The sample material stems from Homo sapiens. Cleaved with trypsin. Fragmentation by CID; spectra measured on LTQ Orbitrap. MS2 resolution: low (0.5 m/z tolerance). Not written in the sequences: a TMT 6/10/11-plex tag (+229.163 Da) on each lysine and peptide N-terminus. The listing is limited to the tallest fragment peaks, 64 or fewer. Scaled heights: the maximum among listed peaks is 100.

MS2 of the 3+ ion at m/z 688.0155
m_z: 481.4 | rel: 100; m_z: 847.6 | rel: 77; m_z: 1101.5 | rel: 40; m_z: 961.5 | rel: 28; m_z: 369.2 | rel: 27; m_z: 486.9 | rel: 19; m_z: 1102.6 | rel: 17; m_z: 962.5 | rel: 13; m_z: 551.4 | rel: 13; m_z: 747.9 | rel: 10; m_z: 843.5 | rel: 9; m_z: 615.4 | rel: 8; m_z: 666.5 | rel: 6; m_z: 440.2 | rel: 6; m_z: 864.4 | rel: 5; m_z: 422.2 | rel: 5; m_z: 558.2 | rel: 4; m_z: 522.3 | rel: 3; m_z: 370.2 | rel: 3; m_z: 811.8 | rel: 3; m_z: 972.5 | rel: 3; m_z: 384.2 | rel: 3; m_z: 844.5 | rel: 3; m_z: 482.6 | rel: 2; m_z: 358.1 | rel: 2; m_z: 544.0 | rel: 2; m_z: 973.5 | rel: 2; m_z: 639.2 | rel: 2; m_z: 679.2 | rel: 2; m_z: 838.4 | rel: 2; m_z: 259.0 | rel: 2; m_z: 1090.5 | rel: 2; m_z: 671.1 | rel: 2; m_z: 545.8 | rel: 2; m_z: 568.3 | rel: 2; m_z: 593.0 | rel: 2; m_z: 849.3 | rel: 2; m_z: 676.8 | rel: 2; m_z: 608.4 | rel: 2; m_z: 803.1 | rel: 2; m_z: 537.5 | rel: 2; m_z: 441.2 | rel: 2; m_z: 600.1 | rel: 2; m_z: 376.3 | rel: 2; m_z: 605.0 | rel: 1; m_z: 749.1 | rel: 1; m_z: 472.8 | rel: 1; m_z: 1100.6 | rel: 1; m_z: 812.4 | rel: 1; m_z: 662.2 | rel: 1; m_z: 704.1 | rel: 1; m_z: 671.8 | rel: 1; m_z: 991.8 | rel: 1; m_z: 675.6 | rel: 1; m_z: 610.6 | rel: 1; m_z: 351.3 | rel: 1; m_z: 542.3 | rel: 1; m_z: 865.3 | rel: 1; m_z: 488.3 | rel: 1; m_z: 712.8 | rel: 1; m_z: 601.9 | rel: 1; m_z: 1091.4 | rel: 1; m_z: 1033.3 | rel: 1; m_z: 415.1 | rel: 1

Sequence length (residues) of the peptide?
17 residues long.

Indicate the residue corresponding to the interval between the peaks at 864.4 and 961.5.
A residue mass of 97.1, that of proline (P), matches the observed gap of 97.1.

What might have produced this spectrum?
AWAGPMEEPPQAQAPPR
Confidence: confident, 99%
Could also be: none in contention

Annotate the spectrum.
369.2	y3
370.2	y3 M+1
384.2	y7^2+
440.2	y4
441.2	y4 M+1
481.4	y9^2+
486.9	b7^2+
551.4	b8^2+
558.2	b3
615.4	b4
747.9	b12^2+
811.8	b13^2+
838.4	b14-H2O^2+
843.5	b6
844.5	b6 M+1
847.6	b14^2+
864.4	y8
865.3	y8 M+1
961.5	y9
962.5	y9 M+1
972.5	b7
1090.5	y10
1091.4	y10 M+1
1101.5	b8
1102.6	b8 M+1